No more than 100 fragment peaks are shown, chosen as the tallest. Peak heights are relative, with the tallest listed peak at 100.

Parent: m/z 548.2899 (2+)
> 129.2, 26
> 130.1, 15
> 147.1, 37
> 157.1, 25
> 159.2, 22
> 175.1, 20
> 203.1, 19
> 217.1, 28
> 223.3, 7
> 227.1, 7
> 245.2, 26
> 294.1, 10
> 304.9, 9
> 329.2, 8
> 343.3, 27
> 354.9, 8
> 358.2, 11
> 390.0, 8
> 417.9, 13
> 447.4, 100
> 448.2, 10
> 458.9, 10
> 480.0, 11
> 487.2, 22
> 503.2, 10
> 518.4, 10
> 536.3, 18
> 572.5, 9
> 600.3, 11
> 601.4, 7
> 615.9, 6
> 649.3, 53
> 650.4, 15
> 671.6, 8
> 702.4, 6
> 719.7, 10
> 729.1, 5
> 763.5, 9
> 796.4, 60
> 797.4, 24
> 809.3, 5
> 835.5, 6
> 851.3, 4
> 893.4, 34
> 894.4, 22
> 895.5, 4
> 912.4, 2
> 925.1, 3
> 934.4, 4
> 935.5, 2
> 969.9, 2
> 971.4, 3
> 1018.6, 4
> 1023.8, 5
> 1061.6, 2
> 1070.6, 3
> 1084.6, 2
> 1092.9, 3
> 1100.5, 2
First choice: SDPFLELFK (99%)
Formula: C53H78N10O15 | Mass error: +0.4 ppm | Share of listed intensity explained: 51% | Bonds covered: 6 of 8 | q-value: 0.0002 | Source protein: Copine-3 (cpne1.S, Q6INK1) | Position in protein: 158-166 | Precursor neutral mass: 1094.565 Da | Residues whose order the peaks leave open: S1-D2, E6-L7
Peak annotations: 129.2 [y1-H2O]; 147.1 [y1]; 175.1 [a2]; 203.1 [b2]; 294.1 [y2]; 447.4 [y7++]; 536.3 [y4]; 649.3 [y5]; 650.4 [y5 isotope]; 796.4 [y6]; 797.4 [y6 isotope]; 893.4 [y7]; 894.4 [y7 isotope]

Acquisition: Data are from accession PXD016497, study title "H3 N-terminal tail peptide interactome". Sample: Xenopus laevis. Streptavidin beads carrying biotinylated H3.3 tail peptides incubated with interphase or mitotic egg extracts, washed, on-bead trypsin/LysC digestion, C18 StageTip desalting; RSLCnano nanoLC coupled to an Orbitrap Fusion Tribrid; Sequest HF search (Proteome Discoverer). Recorded for this sample: material: egg extract; extract: biotinylated H3.3 N-terminal tail peptide pull-down, streptavidin beads. Enzyme used for proteolysis: trypsin. Dissociation method: HCD. Fragment masses are of low resolution, good to about 0.5 m/z.